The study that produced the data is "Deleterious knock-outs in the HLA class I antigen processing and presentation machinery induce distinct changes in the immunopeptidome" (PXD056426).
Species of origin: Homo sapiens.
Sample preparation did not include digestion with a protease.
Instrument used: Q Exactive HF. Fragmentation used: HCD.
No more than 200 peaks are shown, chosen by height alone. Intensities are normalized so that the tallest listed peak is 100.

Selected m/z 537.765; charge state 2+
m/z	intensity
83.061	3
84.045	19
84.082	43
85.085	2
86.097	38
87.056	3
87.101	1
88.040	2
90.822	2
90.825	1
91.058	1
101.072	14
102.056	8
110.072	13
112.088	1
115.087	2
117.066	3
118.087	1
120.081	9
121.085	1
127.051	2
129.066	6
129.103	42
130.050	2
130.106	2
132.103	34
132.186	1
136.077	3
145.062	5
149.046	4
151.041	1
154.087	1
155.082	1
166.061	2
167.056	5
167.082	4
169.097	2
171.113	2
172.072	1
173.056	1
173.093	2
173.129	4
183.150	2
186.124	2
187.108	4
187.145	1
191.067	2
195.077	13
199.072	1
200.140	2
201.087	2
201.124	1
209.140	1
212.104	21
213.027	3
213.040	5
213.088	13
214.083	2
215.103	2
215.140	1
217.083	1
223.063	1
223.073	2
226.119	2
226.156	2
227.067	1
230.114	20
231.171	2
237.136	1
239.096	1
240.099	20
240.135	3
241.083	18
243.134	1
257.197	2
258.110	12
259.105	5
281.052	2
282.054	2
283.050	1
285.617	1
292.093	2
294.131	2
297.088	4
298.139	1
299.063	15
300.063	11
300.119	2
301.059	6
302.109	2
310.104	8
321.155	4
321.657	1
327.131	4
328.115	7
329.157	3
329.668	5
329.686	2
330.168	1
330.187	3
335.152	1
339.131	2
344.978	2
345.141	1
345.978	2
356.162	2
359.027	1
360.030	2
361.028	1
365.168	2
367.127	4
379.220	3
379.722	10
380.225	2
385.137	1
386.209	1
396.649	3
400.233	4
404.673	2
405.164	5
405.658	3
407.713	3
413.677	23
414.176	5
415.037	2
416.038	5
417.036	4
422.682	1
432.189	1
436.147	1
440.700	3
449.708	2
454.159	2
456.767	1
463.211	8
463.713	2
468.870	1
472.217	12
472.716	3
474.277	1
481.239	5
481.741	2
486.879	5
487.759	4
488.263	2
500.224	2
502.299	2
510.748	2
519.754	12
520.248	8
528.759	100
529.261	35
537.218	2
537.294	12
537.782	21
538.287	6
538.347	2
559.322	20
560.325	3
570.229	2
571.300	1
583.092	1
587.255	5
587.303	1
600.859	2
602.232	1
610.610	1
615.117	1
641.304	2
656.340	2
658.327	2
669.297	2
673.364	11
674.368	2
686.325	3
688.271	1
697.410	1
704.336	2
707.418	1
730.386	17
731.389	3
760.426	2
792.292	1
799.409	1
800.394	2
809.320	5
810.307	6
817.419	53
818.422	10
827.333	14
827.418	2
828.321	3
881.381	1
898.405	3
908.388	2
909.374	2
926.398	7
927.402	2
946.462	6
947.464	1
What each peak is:
528.759,prec-H2O++
817.419,y8
86.097,imm. L/I
529.261,prec-H2O++ 13C
132.103,y1
413.677,b8-H2O++
559.322,y5
240.099,b2-H2O
230.114,a2
84.045,imm. E-H2O
241.083,b2-NH3
730.386,y7
101.072,a1
827.333,b8-NH3
472.217,b9++
258.110,b2
673.364,y6
818.422,y8 13C
463.211,b9-H2O++
102.056,imm. E
328.115,b3-NH3
926.398,b9-NH3
946.462,y9
414.176,b8-H2O++ 13C
259.105,internal SGN
145.062,internal SG
187.108,internal DV-CO
327.131,b3-H2O
87.056,imm. N
472.716,b9++ 13C
731.389,y7 13C
117.066,internal SG-CO
560.325,y5 13C
329.157,internal GRD
800.394,y8-NH3
231.171,y2
656.340,y6-NH3
356.162,b7-H2O++
674.368,y6 13C
502.299,y4
365.168,b7++
127.051,internal SG-H2O
88.040,imm. D
463.713,b9-H2O++ 13C
927.402,b9-NH3 13C
215.103,internal DV
217.083,internal ES
345.141,b3
422.682,b8++
172.072,internal GN
947.464,y9 13C
199.072,internal ES-H2O
799.409,y8-H2O
112.088,imm. R-NH3
385.137,b4-NH3
87.101,imm. L/I 13C
Candidate peptides:
1) QESGNGRDVL: 0.99
Modified residues: none; Intensity explained: 51%; Bond coverage: 9 of 9; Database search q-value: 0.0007; From protein: Transformation/transcription domain-associated protein (TRRAP, Q9Y4A5); Protein positions: 436-445; Observed mass: 1073.515 Da; Residues whose order the peaks leave open: none